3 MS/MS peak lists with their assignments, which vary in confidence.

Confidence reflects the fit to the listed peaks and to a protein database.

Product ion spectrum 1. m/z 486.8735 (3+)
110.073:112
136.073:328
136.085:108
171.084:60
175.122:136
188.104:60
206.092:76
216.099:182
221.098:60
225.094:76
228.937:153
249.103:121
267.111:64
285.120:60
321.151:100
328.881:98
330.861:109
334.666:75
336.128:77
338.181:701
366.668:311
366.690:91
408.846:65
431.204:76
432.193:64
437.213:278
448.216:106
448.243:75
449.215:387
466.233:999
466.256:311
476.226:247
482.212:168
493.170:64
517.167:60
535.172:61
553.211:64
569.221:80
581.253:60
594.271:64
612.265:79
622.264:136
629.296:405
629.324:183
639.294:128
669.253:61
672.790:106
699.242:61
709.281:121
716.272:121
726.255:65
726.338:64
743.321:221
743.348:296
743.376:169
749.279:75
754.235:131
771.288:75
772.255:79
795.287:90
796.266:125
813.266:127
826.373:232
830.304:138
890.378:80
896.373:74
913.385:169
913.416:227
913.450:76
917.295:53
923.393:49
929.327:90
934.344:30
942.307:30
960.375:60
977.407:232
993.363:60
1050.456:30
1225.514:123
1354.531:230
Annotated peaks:
- y1, 175.122
- y2, 338.181
- y3, 466.233
- y4, 629.296
- y5, 743.348
- y6, 890.378
- y7, 977.407
- y9++, 622.264
- y10++, 672.790
- b2, 216.099
- b5, 569.221
- b5++, 285.120
- b6, 716.272
- b7, 830.304
- b8, 993.363
- y2-NH3, 321.151
- y3-NH3, 449.215
- y7-CH4SO, 913.416
- y7-NH3, 960.375
- y9-H2O, 1225.514
- b6-NH3, 699.242
- a2, 188.104
- imm(H), 110.073
- imm(Y), 136.073
Proposed peptide: NTEHSM[Oxidation]NYQYR
Confidence: confident, 99%
Matched intensity: 46%
Backbone bonds with an ion: 9 of 10
Precursor neutral mass: 1457.599 Da

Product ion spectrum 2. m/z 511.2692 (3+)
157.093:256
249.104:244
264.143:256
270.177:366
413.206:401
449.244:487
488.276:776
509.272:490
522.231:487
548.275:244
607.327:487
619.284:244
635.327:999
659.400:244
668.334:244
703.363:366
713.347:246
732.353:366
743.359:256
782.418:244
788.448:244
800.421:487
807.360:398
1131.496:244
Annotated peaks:
- y4, 488.276
- y6, 703.363
- y7, 800.421
- y8++, 449.244
- b5, 522.231
- b6, 635.327
- b7, 732.353
- y7-H2O, 782.418
- a2, 157.093
- internal PAHEL, 548.275
Proposed peptide: SPAHELPPSQEALR
Confidence: probable, 90%
Matched intensity: 52%
Backbone bonds with an ion: 5 of 13
Precursor neutral mass: 1530.786 Da

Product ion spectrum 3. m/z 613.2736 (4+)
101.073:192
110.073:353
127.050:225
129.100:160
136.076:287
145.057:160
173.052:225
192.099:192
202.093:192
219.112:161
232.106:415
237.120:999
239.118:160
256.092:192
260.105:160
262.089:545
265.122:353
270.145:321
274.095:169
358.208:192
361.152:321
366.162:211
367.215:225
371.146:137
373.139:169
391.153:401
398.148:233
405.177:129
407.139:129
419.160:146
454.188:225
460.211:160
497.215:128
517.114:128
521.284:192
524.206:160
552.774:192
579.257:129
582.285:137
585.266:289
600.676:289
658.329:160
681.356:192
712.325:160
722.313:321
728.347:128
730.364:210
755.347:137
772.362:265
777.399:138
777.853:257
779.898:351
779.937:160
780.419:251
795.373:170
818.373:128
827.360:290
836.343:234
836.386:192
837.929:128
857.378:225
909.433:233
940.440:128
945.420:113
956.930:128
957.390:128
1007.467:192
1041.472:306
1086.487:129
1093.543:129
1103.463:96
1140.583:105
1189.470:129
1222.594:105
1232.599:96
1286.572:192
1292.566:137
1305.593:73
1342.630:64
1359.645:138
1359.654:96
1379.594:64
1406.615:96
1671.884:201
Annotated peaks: -
Proposed peptide: unidentified
Precursor neutral mass: 2449.065 Da

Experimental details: The sample was taken from Mus musculus. The peptides come from proteins digested with trypsin. Instrument: TripleTOF 5600.